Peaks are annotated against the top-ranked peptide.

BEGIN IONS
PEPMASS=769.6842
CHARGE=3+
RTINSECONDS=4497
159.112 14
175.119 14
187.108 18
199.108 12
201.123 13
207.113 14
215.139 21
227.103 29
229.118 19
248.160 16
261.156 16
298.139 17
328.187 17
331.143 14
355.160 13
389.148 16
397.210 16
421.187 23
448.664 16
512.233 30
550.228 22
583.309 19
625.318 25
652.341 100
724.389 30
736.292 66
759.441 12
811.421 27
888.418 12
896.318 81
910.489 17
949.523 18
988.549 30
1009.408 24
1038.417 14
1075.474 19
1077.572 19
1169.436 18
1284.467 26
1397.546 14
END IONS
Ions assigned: y(2) +NK = 261.156, y(3) +C[+57.0215] = 421.187, y(4) +E = 550.228, y(6) +GE = 736.292, y(7) +C[+57.0215] = 896.318, y(7)^2 = 448.664, y(8) +L = 1009.408, y(9) +C[+57.0215] = 1169.436, y(10) +D = 1284.467, y(11) +L = 1397.546, b(2) +VS = 187.108, b(6) = 583.309, b(8) +DI = 811.421, b(9) +V = 910.489, a(2) = 159.112, internal PE-CO = 199.108, internal ID-CO = 201.123, internal PE = 227.103, internal ID = 229.118, internal DIV = 328.187, internal LC[+57.0215]G = 331.143, internal LDC[+57.0215] = 389.148, internal PEGI = 397.210, internal PEGID = 512.233, internal PEGIDI = 625.318
Proposed peptide: VSPEGIDIVLDC[+57.0215]LC[+57.0215]GEEC[+57.0215]NK [99%]
PTMs: carbamidomethylation on C12, carbamidomethylation on C14 and carbamidomethylation on C18
Chemical formula: C94H155N25O36S3
Matched intensity: 63%
Bonds covered: 12 of 19
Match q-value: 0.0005
Taxon: Psylliodes chrysocephalus
Order not fixed by the main ion series: V1-S2, P3-I6, D7-I8, G15-E16, N19-K20

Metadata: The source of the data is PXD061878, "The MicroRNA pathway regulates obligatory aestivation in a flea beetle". Taxonomy: Psylliodes chrysocephalus. Recorded for this sample: material: whole body, adult females (pool of 4). The digesting enzyme was trypsin. For these measurements the instrument was Q Exactive and fragmentation was done by HCD.